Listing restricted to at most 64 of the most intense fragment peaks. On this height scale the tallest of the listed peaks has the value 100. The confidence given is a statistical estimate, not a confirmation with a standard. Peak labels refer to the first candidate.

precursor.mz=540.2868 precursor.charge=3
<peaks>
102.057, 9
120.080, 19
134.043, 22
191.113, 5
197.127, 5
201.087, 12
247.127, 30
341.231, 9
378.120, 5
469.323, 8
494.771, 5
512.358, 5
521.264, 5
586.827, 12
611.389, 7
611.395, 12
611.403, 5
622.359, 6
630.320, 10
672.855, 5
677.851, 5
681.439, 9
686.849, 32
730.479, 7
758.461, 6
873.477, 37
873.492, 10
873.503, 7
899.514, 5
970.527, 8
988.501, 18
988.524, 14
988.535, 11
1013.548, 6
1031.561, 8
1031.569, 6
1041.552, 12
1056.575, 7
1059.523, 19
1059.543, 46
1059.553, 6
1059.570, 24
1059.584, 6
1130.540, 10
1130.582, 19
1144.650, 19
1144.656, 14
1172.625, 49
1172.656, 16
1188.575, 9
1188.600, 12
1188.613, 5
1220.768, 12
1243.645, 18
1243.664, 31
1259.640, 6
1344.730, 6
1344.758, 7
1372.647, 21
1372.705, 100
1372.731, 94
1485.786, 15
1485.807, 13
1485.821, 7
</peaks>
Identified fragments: imm F at 120.08; y1 at 134.04; y2 at 247.13; b3 at 341.23; b4 at 469.32; b9^2 at 494.77; b11^2 at 586.83; b6 at 611.40; b13-18^2 at 677.85; b7 at 758.46; b8 at 873.49; b9-18 at 970.53; b9 at 988.52; a10 at 1031.56; b10-18 at 1041.55; b10 at 1059.55; a11 at 1144.65; b11 at 1172.66; b12 at 1243.66; a13 at 1344.73; b13 at 1372.73; b14 at 1485.81
Interpretation: RLAKAAFDDAIAELD
Assignment confidence: 0.99
Modifications: none | Theoretical neutral mass: 1617.8362 Da | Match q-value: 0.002 | Protein: 14-3-3 protein epsilon (YWHAE, P62258) | Position in protein: 193-207 | Stretches of unproven order: R1-A3

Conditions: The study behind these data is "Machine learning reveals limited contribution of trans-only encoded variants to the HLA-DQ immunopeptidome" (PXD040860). Material from Homo sapiens was analysed. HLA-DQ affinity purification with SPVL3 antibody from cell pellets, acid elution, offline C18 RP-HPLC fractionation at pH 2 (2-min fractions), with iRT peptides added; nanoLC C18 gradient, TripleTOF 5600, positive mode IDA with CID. Sample details: run type: fraction series; strain: IHW09061; material: HLA-homozygous B lymphoblastoid cells; medium: RPMI with 15% fetal bovine serum and sodium pyruvate; extract: HLA-DQ-bound peptides (SPVL3 antibody affinity eluate); fraction: RP-HPLC fraction 23. Digestion protocol: none (no protease). Recorded on TripleTOF 5600.